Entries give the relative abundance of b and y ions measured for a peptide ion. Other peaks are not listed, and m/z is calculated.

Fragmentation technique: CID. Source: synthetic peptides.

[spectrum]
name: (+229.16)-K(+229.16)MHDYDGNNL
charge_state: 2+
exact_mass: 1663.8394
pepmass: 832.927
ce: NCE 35
|mass|rel. int.|assignment|
|---|---|---|
|624.826|1.000|b6++|
|767.380|0.930|b9++|
|970.554|0.220|b4|
|710.358|0.190|b8++|
|567.312|0.100|b5++|
|587.428|0.090|b1|
|810.326|0.090|y7|
|718.469|0.080|b2|
|653.337|0.070|b7++|
|695.299|0.070|y6|
|855.528|0.060|b3|
|947.385|0.040|y8|
|1078.426|0.040|y9|
|1248.645|0.030|b6|
|1133.618|0.020|b5|

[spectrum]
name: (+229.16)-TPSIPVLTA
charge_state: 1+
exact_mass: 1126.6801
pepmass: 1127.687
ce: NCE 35
|mass|rel. int.|assignment|
|---|---|---|
|628.387|1.000|b4|
|937.592|0.510|b7|
|1038.640|0.470|b8|
|824.508|0.370|b6|
|797.477|0.290|y8|
|515.303|0.250|b3|
|500.308|0.130|y5|
|331.218|0.070|b1|
|725.440|0.040|b5|
|613.392|0.020|y6|

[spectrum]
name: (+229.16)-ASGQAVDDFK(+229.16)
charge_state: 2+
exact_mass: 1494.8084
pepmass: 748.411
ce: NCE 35
|mass|rel. int.|assignment|
|---|---|---|
|523.344|1.000|y2|
|973.479|0.810|b8|
|858.452|0.490|b7|
|638.371|0.420|y3|
|644.357|0.240|b5|
|573.319|0.170|b4|
|923.504|0.120|y6|
|1195.616|0.110|y9|
|852.466|0.100|y5|
|376.276|0.090|y1|
|301.207|0.070|b1|
|1108.584|0.070|y8|
|388.239|0.060|b2|
|753.398|0.060|y4|
|1120.547|0.050|b9|
|445.261|0.040|b3|
|462.255|0.030|y6++|
|1051.562|0.010|y7|

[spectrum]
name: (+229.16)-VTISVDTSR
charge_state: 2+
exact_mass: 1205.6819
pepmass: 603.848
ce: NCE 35
|mass|rel. int.|assignment|
|---|---|---|
|844.498|1.000|b6|
|363.199|0.770|y3|
|878.458|0.340|y8|
|329.239|0.160|b1|
|543.370|0.120|b3|
|630.402|0.120|b4|
|430.286|0.100|b2|
|664.326|0.100|y6|
|729.471|0.070|b5|
|777.410|0.070|y7|
|945.545|0.060|b7|
|1032.578|0.050|b8|
|175.119|0.040|y1|
|577.294|0.030|y5|
|262.151|0.020|y2|
|478.226|0.020|y4|

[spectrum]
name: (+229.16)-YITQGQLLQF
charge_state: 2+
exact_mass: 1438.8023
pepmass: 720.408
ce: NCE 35
|mass|rel. int.|assignment|
|---|---|---|
|1146.672|1.000|b8|
|1033.588|0.564|b7|
|920.504|0.539|b6|
|506.318|0.410|b2|
|294.145|0.333|y2|
|607.365|0.256|b3|
|705.393|0.205|y6|
|934.499|0.205|y8|
|735.424|0.180|b4|
|407.229|0.154|y3|
|520.313|0.154|y4|
|833.452|0.077|y7|
|648.372|0.051|y5|
|792.445|0.051|b5|
|393.234|0.026|b1|

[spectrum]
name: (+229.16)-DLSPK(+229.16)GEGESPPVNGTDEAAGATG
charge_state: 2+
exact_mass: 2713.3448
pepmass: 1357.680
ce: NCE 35
|mass|rel. int.|assignment|
|---|---|---|
|1256.575|1.000|y14|
|1458.784|0.930|b10|
|1205.611|0.825|b20++|
|1269.640|0.790|b22++|
|1234.121|0.562|b21++|
|1185.688|0.491|b7|
|1371.752|0.474|b9|
|999.624|0.263|b5|
|1751.958|0.228|b13|
|1170.092|0.211|b19++|
|545.313|0.175|b3|
|1134.573|0.175|b18++|
|933.504|0.140|b14++|
|1012.539|0.140|b16++|
|1062.470|0.140|y12|
|1242.709|0.123|b8|
|1866.001|0.123|b14|
|1056.645|0.105|b6|
|876.483|0.070|b13++|
|962.015|0.070|b15++|
|458.281|0.053|b2|
|963.401|0.053|y11|
|1159.523|0.053|y13|
|1529.671|0.053|y17|
|1555.837|0.053|b11|
|642.366|0.035|b4|
|1320.164|0.035|b23++|
|1343.607|0.035|y15|
|1715.735|0.035|y19|
|792.337|0.018|y9|
|826.948|0.018|b12++|
|849.358|0.018|y10|
|1085.527|0.018|y21++|
|1923.022|0.018|b15|

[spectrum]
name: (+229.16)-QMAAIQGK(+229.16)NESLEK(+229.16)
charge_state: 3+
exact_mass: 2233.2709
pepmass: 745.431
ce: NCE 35
|mass|rel. int.|assignment|
|---|---|---|
|939.032|1.000|y13++|
|631.344|0.851|b4|
|681.903|0.731|y8++|
|837.993|0.731|y11++|
|705.434|0.702|y4|
|930.008|0.597|b13++|
|376.276|0.537|y1|
|358.229|0.522|b1|
|802.475|0.522|y10++|
|765.429|0.507|b10++|
|643.886|0.478|b8++|
|560.306|0.463|b3|
|873.512|0.463|y12++|
|489.269|0.388|b2|
|865.487|0.388|b12++|
|872.486|0.373|b6|
|948.520|0.328|y6|
|700.908|0.269|b9++|
|505.318|0.254|y2|
|808.945|0.254|b11++|
|618.402|0.239|y3|
|653.393|0.209|y7++|
|834.477|0.164|y5|
|1362.799|0.075|y8|
|1490.858|0.045|y9|
|474.764|0.030|y6++|
|1529.851|0.030|b10|
|417.742|0.015|y5++|
|1286.766|0.015|b8|

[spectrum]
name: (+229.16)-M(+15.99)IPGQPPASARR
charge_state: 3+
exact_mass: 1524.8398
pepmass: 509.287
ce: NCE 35
|mass|rel. int.|assignment|
|---|---|---|
|377.720|1.000|y7++|
|490.290|0.375|b2|
|772.422|0.375|b5|
|657.379|0.125|y6|
|676.371|0.125|b11++|

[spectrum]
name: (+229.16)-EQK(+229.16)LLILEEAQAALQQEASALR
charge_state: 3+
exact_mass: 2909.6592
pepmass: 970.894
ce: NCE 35
|mass|rel. int.|assignment|
|---|---|---|
|913.045|1.000|b12++|
|877.527|0.770|b11++|
|813.498|0.460|b10++|
|948.564|0.450|b13++|
|777.979|0.440|b9++|
|1086.590|0.400|y10|
|1015.553|0.290|y9|
|902.469|0.280|y8|
|713.458|0.250|b8++|
|1157.627|0.250|y11|
|1276.734|0.240|y21++|
|774.410|0.220|y7|
|1005.106|0.220|b14++|
|1233.204|0.210|b18++|
|592.394|0.200|b6++|
|1069.135|0.200|b15++|
|1368.781|0.200|b21++|
|648.936|0.170|b7++|
|1312.239|0.160|b20++|
|535.852|0.150|b5++|
|1197.686|0.140|b17++|
|1285.686|0.140|y12|
|646.352|0.110|y6|
|1133.165|0.110|b16++|
|517.309|0.100|y5|
|1356.723|0.100|y13|
|446.272|0.090|y4|
|1183.781|0.060|b6|
|359.240|0.050|y3|
|1070.697|0.050|b5|
|1485.766|0.050|y14|
|479.310|0.040|b4++|
|1296.865|0.040|b7|
|1614.808|0.040|y15|
|1554.951|0.030|b9|
|1625.988|0.030|b10|
|1727.892|0.030|y16|
|422.768|0.020|b3++|
|920.992|0.020|y17++|
|957.613|0.020|b4|
|1425.908|0.020|b8|
|288.203|0.010|y2|
|844.529|0.010|b3|
|864.450|0.010|y16++|
|1840.976|0.010|y17|

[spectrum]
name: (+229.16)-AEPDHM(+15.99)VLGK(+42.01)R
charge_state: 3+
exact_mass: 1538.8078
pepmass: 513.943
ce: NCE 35
|mass|rel. int.|assignment|
|---|---|---|
|463.716|1.000|b6++|
|390.198|0.740|b5++|
|614.398|0.480|y5|
|642.330|0.420|b4|
|402.246|0.360|y3|
|449.750|0.320|y7++|
|555.790|0.260|y9++|
|430.250|0.250|b2|
|761.434|0.230|y6|
|381.221|0.190|y6++|
|569.792|0.170|b8++|
|779.389|0.100|b5|
|683.355|0.050|b10++|
|175.119|0.030|y1|
|598.303|0.030|b9++|
|345.224|0.020|y2|
|515.330|0.020|y4|
|527.303|0.010|b3|

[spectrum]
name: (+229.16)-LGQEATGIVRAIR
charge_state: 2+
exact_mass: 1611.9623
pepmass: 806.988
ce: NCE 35
|mass|rel. int.|assignment|
|---|---|---|
|784.515|1.000|y7|
|657.377|0.380|b4|
|728.414|0.370|b5|
|719.933|0.350|b12++|
|1438.858|0.280|b12|
|956.600|0.240|y9|
|359.240|0.160|y3|
|627.872|0.160|b10++|
|343.254|0.130|b1|
|663.391|0.130|b11++|
|1254.737|0.130|b10|
|528.334|0.120|b3|
|999.567|0.100|b8|
|886.483|0.090|b7|
|400.276|0.080|b2|
|635.865|0.080|y12++|
|1098.636|0.080|b9|
|1270.723|0.080|y12|
|614.410|0.070|y5|
|829.462|0.060|b6|
|885.563|0.060|y8|
|1085.643|0.060|y10|
|515.341|0.050|y4|
|288.203|0.040|y2|
|727.494|0.040|y6|
|1325.774|0.040|b11|
|543.325|0.030|y10++|
|607.354|0.030|y11++|
|1213.701|0.030|y11|

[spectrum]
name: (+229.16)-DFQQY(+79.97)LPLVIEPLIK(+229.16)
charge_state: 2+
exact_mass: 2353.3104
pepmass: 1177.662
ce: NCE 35
|mass|rel. int.|assignment|
|---|---|---|
|1250.828|1.000|y9|
|1104.496|0.880|b6|
|699.497|0.570|y4|
|941.623|0.520|y6|
|991.412|0.430|b5|
|828.539|0.340|y5|
|1413.702|0.340|b9|
|1526.786|0.330|b10|
|1040.692|0.320|y7|
|376.276|0.270|y1|
|1655.828|0.260|b11|
|1363.913|0.170|y10|
|489.360|0.140|y2|
|620.324|0.130|b3|
|1153.776|0.130|y8|
|748.383|0.120|b4|
|1201.549|0.110|b7|
|1314.633|0.110|b8|
|492.266|0.100|b2|
|932.033|0.090|y13++|
|1005.568|0.090|y14++|
|1606.942|0.090|y11|
|1979.049|0.090|b14|
|345.197|0.070|b1|
|1865.965|0.020|b13|
|520.849|0.010|y7++|
|577.392|0.010|y8++|